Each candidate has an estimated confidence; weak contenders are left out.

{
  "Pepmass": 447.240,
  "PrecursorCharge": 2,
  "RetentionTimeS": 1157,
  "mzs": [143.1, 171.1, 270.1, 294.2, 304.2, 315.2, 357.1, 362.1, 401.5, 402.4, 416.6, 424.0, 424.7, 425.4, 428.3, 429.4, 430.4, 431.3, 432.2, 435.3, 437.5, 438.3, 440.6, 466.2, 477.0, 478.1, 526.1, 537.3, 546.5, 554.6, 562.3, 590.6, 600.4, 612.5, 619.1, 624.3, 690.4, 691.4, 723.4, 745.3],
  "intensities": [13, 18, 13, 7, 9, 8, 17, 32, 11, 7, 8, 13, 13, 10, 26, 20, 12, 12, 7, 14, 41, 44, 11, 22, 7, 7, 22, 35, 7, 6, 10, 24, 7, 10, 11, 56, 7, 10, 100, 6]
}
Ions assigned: 143.1 a2 | 171.1 b2 | 270.1 b3 | 294.2 y2 | 357.1 b4 | 362.1 y7^2+ | 428.3 b5 | 438.3 p-18^2+ | 466.2 y4 | 537.3 y5 | 600.4 b7 | 624.3 y6 | 723.4 y7
Proposed peptide: AVVSAGDFK
Match probability: 99%
Elemental formula: C40H64N10O13
Calculated mass: 892.4654 Da
Matched intensity: 55%
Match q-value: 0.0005
Protein: Large ribosomal subunit protein bL35 (rpmI, P55874)
Protein's organism: Bacillus subtilis
Observed mass: 892.465 Da
Specificity: one end was not made by the enzyme

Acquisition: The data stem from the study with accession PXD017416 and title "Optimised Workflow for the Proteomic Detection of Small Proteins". The sample was obtained from Bacillus subtilis subsp. subtilis str. 168. Conditions of this sample: strain: 168 trp+; material: cells (intracellular proteins); extract: Lys-C digest; method: LTQ Orbitrap Elite, CID. Which fragmentation method? CID. Expect fragment mass errors of up to 0.5 m/z.